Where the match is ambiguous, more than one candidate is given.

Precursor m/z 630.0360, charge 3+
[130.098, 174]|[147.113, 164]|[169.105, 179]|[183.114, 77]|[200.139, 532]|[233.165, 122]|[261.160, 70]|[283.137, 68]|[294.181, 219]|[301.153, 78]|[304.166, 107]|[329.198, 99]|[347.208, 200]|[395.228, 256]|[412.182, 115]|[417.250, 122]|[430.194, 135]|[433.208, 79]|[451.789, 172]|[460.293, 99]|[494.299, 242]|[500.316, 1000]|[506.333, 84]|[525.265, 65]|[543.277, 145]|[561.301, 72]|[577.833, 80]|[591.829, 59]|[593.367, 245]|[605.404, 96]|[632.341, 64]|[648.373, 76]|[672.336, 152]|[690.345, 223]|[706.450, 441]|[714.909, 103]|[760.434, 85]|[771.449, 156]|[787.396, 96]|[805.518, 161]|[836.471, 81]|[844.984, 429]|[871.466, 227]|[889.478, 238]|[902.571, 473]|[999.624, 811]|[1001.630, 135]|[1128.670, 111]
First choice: AKFLGDKEPPVLVVTFK
Posterior probability: 99%
Formula: C91H146N20O23; Calculated monoisotopic mass: 1887.0870 Da; Matched intensity: 81%; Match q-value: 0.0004; Order not shown by the fragments: A1-K2, G5-D6
What each peak is:
147.113	y1 +K
294.181	y2 +F
395.228	y3 +T
494.299	y4 +V
593.367	y5 +V
706.450	y6 +L
805.518	y7 +V
902.571	y8 +P
451.789	y8(2+)
999.624	y9 +P
500.316	y9(2+)
1128.670	y10 +E
714.909	y13(2+) +GDK
771.449	y14(2+) +L
844.984	y15(2+) +F
200.139	b2 +AK
347.208	b3 +F
460.293	b4 +L
632.341	b6 +GD
760.434	b7 +K
889.478	b8 +E
591.829	b11(2+) +PPV
648.373	b12(2+) +L
836.471	y15-NH3(2+)
183.114	b2-NH3
329.198	b3-H2O
871.466	b8-H2O
233.165	int FL-CO
261.160	int FL
301.153	int GDK
430.194	int GDKE
433.208	int FLGD
506.333	int PPVLV
605.404	int PPVLVV

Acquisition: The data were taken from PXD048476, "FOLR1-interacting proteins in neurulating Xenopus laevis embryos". Sample origin: Xenopus laevis. The proteins underwent trypsin digestion. The measurements were made on Q Exactive.